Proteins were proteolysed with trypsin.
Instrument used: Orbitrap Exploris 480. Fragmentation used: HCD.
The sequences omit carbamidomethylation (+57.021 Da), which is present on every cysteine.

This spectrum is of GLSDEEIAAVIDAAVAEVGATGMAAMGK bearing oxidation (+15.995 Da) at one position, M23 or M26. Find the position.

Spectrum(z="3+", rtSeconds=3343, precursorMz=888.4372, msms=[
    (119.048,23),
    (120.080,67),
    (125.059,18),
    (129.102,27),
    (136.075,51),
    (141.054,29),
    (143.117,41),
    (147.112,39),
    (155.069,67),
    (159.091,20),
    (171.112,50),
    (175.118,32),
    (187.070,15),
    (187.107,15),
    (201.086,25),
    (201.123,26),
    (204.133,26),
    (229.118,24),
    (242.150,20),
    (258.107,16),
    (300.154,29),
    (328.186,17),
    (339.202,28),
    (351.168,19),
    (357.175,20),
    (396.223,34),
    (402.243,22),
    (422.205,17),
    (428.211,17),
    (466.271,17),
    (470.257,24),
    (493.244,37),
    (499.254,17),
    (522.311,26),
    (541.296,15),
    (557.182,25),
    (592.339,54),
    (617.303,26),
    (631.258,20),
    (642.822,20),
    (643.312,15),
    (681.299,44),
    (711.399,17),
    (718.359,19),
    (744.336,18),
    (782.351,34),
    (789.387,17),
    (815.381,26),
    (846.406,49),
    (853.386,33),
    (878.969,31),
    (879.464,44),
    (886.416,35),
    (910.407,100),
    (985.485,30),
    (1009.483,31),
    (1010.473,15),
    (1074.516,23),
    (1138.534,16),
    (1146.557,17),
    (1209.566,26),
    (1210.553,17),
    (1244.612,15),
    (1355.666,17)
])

Assigned site M26: GLSDEEIAAVIDAAVAEVGATGMAAM[Oxidation]GK. Ion evidence (y3 at 351.168, y4 at 422.205 and y5 at 493.244) fits M26, not M23.

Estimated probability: 99%
Peak assignments: 129.102 -> y1-H2O; 143.117 -> a2; 147.112 -> y1; 171.112 -> b2; 187.107 -> y2-NH3; 204.133 -> y2; 242.150 -> internal-AAV; 258.107 -> internal-DAA; 300.154 -> internal-IDA; 328.186 -> internal-VID; 351.168 -> y3; 357.175 -> internal-DAAV; 422.205 -> y4; 493.244 -> y5; 617.303 -> y7-CH4SO; 631.258 -> b6; 681.299 -> y7; 718.359 -> y8-CH4SO; 744.336 -> b7; 782.351 -> y8; 789.387 -> y9-CH4SO; 815.381 -> b8; 846.406 -> y10-CH4SO; 853.386 -> y9; 886.416 -> b9; 910.407 -> y10; 985.485 -> b10; 1009.483 -> y11; 1074.516 -> y12-CH4SO; 1138.534 -> y12; 1209.566 -> y13; 1355.666 -> b14